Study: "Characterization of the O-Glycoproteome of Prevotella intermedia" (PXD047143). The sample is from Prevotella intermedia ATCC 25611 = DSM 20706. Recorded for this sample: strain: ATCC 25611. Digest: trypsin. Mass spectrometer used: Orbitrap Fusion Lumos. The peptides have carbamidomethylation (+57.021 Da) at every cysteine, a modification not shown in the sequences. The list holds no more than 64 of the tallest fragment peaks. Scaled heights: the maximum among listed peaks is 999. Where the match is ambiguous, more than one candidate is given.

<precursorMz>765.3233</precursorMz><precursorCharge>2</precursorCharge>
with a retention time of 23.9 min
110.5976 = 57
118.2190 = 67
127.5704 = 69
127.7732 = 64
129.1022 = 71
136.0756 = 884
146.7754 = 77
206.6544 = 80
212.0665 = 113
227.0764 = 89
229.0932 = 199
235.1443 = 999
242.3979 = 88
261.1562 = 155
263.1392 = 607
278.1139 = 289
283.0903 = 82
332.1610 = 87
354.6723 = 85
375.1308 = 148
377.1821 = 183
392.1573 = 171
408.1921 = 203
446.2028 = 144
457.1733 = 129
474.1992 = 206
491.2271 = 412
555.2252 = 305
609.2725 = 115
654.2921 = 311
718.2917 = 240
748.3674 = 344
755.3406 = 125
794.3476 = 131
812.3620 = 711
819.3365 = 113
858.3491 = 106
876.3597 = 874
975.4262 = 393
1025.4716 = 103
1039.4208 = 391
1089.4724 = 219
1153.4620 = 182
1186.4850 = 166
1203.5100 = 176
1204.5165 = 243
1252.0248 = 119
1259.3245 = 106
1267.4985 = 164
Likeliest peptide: VYNNYGTYM[Oxidation]M[Oxidation]NK (prob. 0.99)
Modifications: oxidation on M9 and oxidation on M10
Mass error: -0.4 ppm
Explained intensity: 80%
Backbone bonds with an ion: 9 of 11
Measured neutral mass: 1528.632 Da
Assignments:
ion	m/z
a2	235.1443
immonium Y	136.0756
y7	876.3597
b7	812.3620
b2	263.1392
b4	491.2271
b8	975.4262
y8	1039.4208
b5	654.2921
y4	555.2252
internal YN	278.1139
y10-CH4SO isotope	1204.5165
y5	718.2917
y9-CH4SO	1089.4724
b4-NH3	474.1992
y3	408.1921
internal NN	229.0932
b3	377.1821
y9	1153.4620
y10-CH4SO	1203.5100
internal YNN	392.1573
y10	1267.4985
y2	261.1562
b7-H2O	794.3476
y6-CH4SO	755.3406
y6	819.3365
y7-H2O	858.3491
y1-H2O	129.1022